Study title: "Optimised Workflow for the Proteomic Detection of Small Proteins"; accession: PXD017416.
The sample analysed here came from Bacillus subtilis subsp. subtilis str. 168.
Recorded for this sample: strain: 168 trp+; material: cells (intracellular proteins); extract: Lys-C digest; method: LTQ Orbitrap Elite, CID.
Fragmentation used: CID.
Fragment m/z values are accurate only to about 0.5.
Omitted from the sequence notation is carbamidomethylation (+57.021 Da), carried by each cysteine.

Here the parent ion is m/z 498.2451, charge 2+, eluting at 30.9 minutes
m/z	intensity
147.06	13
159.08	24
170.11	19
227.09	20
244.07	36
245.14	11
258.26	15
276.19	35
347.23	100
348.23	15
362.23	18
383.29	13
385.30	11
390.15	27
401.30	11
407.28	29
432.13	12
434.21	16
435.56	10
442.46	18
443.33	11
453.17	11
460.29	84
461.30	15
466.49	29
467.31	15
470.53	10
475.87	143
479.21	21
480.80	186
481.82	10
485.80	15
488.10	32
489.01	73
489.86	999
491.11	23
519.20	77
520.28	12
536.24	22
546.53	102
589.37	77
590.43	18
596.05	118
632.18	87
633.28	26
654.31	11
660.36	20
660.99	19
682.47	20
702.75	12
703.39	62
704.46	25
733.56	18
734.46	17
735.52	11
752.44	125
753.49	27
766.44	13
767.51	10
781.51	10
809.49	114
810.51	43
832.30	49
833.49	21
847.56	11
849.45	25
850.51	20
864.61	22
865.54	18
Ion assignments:
227.09 → b2-NH3
244.07 → b2
276.19 → y2
347.23 → y3
390.15 → b3-NH3
407.28 → b3
460.29 → y4
461.30 → y4 M+1
536.24 → b4
589.37 → y5
590.43 → y5 M+1
703.39 → b6-NH3
704.46 → b6-NH3 M+1
752.44 → y6
753.49 → y6 M+1
809.49 → y7
810.51 → y7 M+1
849.45 → b7
Likeliest peptide: WGYELAEK (0.99)
Mods: none; Calculated mass: 994.4760 Da; Precursor mass error: -0.4 ppm; Bonds covered: 7 of 7; From protein: Isocitrate dehydrogenase [NADP] (icd, P39126); Protein positions: 235-242; Taxon: Bacillus subtilis; Observed mass: 994.476 Da; Cleavage: one end was not made by the enzyme; Stretches of unproven order: none